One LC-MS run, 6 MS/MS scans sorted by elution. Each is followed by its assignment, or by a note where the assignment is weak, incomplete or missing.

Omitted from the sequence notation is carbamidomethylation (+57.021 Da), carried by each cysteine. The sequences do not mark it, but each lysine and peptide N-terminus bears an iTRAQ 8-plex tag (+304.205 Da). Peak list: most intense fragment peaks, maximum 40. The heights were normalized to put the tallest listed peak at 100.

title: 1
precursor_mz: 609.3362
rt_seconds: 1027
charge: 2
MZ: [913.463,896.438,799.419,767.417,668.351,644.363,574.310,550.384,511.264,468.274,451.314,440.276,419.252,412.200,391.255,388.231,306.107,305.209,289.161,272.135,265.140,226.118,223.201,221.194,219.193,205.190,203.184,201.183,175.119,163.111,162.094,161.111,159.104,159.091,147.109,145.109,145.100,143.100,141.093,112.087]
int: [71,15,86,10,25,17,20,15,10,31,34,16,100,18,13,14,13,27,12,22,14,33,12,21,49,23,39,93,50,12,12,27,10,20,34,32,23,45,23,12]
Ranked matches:
1. NPQWVNR (prob. 70%)
2. other (prob. 30%)
Matched peaks:
mz,ion
112.087,R-17 immonium
159.091,W immonium
175.119,y1
272.135,y2-17
289.161,y2
305.209,cleaved tag
388.231,y3
391.255,a1
412.200,PQW internal
419.252,b1
511.264,PQWV internal
574.310,y4
644.363,b3
799.419,y6

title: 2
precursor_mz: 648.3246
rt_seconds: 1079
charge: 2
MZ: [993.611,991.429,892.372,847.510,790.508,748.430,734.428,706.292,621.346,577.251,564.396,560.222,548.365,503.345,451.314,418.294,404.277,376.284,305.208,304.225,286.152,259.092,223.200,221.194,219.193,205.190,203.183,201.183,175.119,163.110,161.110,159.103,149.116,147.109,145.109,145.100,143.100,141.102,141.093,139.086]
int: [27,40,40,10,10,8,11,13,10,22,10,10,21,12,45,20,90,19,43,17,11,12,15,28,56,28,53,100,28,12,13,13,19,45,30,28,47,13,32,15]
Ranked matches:
1. VWENCQR (prob. 75%)
2. other (prob. 25%)
Matched peaks:
mz,ion
175.119,y1
286.152,y2-17
376.284,a1
404.277,b1
560.222,y4-17
577.251,y4
706.292,y5
892.372,y6

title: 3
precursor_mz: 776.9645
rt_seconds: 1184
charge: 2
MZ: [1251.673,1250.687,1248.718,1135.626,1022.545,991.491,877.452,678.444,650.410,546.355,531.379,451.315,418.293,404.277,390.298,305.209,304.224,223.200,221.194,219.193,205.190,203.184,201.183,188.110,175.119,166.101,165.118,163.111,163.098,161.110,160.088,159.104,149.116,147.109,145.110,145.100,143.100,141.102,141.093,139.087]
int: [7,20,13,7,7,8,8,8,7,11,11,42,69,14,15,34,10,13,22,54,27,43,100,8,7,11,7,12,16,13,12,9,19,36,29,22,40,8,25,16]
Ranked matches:
1. LLGNNSAQK (prob. 60%)
2. other (prob. 40%)
Matched peaks:
mz,ion
305.209,cleaved tag
390.298,a1
418.293,b1
451.315,y1
531.379,b2
650.410,y3
1022.545,y7
1135.626,y8

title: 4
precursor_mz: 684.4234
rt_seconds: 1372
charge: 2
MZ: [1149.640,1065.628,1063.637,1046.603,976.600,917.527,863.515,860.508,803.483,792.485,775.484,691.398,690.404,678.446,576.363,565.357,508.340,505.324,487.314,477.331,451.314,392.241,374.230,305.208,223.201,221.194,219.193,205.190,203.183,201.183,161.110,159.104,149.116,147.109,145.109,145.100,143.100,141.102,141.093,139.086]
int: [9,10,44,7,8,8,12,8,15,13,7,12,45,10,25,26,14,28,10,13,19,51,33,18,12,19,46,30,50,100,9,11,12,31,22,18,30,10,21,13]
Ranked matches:
1. SLANLGGK (prob. 99%)
Matched peaks:
mz,ion
305.208,cleaved tag
392.241,b1
451.314,y1
477.331,a2
487.314,b2-18
505.324,b2
508.340,y2
565.357,y3
576.363,b3
678.446,y4
690.404,b4
792.485,y5
803.483,b5
860.508,b6
863.515,y6
917.527,b7
976.600,y7

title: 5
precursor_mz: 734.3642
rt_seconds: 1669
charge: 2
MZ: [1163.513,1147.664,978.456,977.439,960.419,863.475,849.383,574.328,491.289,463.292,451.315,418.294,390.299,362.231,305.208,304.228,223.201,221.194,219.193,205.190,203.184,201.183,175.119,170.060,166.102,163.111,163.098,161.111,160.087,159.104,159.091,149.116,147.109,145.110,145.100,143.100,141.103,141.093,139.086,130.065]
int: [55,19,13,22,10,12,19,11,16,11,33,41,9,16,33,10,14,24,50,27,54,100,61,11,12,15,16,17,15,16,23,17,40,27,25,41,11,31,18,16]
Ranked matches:
1. WQSASNWER (prob. 70%)
2. other (prob. 30%)
Matched peaks:
mz,ion
159.091,W immonium
175.119,y1
463.292,a1
491.289,b1
849.383,y7
960.419,y8-17
977.439,y8

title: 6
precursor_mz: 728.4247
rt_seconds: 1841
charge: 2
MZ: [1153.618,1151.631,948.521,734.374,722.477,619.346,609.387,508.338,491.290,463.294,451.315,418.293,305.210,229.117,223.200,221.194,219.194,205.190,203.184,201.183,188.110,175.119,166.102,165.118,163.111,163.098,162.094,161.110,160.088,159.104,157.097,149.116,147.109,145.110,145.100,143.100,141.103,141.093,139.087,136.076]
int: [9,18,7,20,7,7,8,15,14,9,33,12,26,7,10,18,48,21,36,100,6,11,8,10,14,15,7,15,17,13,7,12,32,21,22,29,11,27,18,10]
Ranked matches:
1. WQDLTGK (prob. 95%)
Matched peaks:
mz,ion
305.210,cleaved tag
451.315,y1
463.294,a1
491.290,b1
508.338,y2
609.387,y3
619.346,b2
722.477,y4
734.374,b3
948.521,b5

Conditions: The sample under study is from Microcystis aeruginosa. The study asks how phosphorus limitation changes the proteome of the bloom-forming cyanobacterium Microcystis aeruginosa FACHB-905 and its microcystin production. Cultures were grown for 7 days at 5.4, 0.054 or 0 mg/L phosphorus, and biological replicates were combined in one 8-plex iTRAQ experiment. The runs are the 15 SCX fractions of that single labelled mixture. Experimental condition: strain: FACHB-905; material: cells; medium: BG-11 with varied phosphorus; time: 7 days; mixed conditions: phosphorus 5.4 mg/L (2 replicates), 0.054 mg/L (3 replicates), 0 mg/L (3 replicates); fraction: SCX fraction 8. Digestion was done with trypsin. Spectra were acquired by HCD fragmentation; the instrument was Q Exactive HF.